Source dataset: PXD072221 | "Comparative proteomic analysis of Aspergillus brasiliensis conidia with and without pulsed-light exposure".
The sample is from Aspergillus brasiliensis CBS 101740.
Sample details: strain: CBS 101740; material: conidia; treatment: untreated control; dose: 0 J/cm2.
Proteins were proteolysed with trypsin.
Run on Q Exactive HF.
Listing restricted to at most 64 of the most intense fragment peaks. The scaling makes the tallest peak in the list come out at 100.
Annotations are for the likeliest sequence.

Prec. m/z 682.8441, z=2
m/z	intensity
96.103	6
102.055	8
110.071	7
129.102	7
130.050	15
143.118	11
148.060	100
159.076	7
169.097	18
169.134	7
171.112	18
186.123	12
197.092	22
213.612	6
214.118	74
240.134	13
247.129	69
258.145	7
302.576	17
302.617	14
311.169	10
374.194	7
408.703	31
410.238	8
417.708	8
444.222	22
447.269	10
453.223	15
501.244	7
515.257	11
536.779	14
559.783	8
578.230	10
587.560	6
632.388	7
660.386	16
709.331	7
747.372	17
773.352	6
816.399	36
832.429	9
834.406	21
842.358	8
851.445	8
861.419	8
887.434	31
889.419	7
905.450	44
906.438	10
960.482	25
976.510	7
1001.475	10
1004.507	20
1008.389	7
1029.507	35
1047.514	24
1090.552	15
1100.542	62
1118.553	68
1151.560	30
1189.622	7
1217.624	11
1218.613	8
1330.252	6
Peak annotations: 148.060: y1 | 247.129: y2 | 842.358: y9 | 1151.560: y12 | 214.118: b2 | 311.169: b3 | 410.238: b4 | 660.386: b6 | 832.429: b8 | 960.482: b10 | 1047.514: b11 | 1118.553: b12 | 559.783: b12++ | 1217.624: b13 | 130.050: y1-H2O | 197.092: b2-NH3 | 1029.507: b11-H2O | 515.257: b11-H2O++ | 1100.542: b12-H2O | 186.123: a2 | 632.388: a6 | 1189.622: a13 | 143.118: int AV-CO | 159.076: int AS | 171.112: int AV | 240.134: int SAV-H2O | 258.145: int SAV | 447.269: int PVLH | 102.055: immonium E | 110.071: immonium H
Possible identities:
1. VNPVLHGDGASAVE: 0.99
Modifications: none | Calculated mass: 1363.6732 Da | Matched intensity: 60% | Bonds covered: 10 of 13 | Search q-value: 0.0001 | Organism: Aspergillus brasiliensis | Measured neutral mass: 1363.674 Da